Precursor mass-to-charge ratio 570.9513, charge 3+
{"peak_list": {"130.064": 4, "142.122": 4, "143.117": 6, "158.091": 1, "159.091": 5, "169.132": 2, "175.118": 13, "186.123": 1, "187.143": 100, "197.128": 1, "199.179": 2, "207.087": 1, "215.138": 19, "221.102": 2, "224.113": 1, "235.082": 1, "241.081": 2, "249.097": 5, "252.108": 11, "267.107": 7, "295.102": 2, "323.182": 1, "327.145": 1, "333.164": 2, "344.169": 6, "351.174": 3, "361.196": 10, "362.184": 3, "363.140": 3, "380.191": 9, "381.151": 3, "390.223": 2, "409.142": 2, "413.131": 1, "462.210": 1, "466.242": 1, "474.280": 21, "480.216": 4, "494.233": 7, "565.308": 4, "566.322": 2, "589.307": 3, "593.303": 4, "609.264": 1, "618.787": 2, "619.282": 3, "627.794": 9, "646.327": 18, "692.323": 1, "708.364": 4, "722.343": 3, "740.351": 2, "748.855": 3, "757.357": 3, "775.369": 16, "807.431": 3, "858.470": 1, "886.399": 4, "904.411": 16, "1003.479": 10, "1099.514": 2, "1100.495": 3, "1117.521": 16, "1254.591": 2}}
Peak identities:
mz,ion
175.12,y1 +R
361.20,y2 +W
474.28,y3 +I
589.31,y4 +D
646.33,y5 +G
775.37,y6 +E
904.41,y7 +E
1003.48,y8 +V
1117.52,y9 +N
1254.59,y10 +H
627.79,y10 2+
748.86,y12 2+ +LE
215.14,b2 +TL
708.36,b6
807.43,b7 +V
619.28,b11 2+
158.09,y1-NH3
344.17,y2-NH3
757.36,y6-H2O
886.40,y7-H2O
1099.51,y9-H2O
1100.50,y9-NH3
618.79,y10-H2O 2+
197.13,b2-H2O
187.14,a2
224.11,internal HN-CO
249.10,internal EH-H2O
252.11,internal HN
267.11,internal EH
351.17,internal HNV
363.14,internal EHN-H2O
380.19,internal LEH
381.15,internal EHN
480.22,internal EHNV
494.23,internal LEHN
159.09,Imm-W
Proposed peptide: TLLEHNVEEGDIWR (confident)
Modified residues: none; Formula: C75H115N21O25; Monoisotopic mass: 1709.8373 Da; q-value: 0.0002; Protein match: Isocitrate dehydrogenase [NADP] (idh, A0A0K2G8E9); Residues: 445-458; Species: Nitrospira moscoviensis; Precursor neutral mass: 1709.832 Da; Order taken from the database: T1-L2, L3-E4

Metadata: Sample source (organism): Nitrospira moscoviensis. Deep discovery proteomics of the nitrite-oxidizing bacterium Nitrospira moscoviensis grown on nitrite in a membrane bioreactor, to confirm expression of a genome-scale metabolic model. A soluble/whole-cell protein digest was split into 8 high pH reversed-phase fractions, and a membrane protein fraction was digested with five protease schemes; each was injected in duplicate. Recorded for this sample: run type: fraction series; strain: M-1; genome: NZ_CP011801.1; material: cells; medium: NOB mineral salts medium with nitrite; setting: membrane bioreactor, steady state; extract: soluble protein fraction, high pH reversed-phase fractionated; fraction: high pH fraction 3. The peptides come from proteins digested with trypsin. Which instrument? Q Exactive.